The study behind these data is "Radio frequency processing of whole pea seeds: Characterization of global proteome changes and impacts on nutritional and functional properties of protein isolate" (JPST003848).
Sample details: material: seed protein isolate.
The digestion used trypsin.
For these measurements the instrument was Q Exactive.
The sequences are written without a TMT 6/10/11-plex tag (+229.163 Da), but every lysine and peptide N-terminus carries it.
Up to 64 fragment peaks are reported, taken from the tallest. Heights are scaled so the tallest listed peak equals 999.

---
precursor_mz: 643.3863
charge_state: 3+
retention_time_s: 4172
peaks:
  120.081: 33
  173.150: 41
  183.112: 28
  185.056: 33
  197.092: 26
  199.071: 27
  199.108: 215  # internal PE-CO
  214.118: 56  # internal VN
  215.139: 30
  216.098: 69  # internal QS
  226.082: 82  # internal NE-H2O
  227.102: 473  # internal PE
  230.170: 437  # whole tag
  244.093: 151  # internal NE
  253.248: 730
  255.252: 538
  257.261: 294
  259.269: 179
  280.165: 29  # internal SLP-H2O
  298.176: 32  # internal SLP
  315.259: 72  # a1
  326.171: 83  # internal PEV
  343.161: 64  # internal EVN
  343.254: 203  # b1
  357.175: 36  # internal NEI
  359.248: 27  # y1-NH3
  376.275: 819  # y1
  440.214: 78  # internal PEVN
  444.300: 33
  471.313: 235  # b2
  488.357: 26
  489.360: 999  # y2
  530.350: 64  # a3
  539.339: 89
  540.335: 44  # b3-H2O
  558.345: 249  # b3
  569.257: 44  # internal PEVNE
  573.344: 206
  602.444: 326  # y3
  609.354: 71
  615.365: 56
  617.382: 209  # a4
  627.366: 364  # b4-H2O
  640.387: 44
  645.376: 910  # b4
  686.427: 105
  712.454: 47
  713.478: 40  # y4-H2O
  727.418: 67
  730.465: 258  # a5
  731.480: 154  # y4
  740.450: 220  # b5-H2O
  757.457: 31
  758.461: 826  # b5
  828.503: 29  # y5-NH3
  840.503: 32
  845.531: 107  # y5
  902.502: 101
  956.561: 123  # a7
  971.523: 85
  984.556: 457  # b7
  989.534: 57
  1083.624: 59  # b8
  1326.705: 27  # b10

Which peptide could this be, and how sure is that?
#1 LQSSLPEVNEIIK | almost certain, 99%
Likely interfering peptide: TLEITDSVLSTYK, charge 3, m/z 643.37; its peaks: 444.30 = b2; 539.34 = y2; 573.34 = b3; 640.39 = y3; 686.43 = b4; 727.42 = y4; 840.50 = y5; 902.50 = b6; 989.53 = b7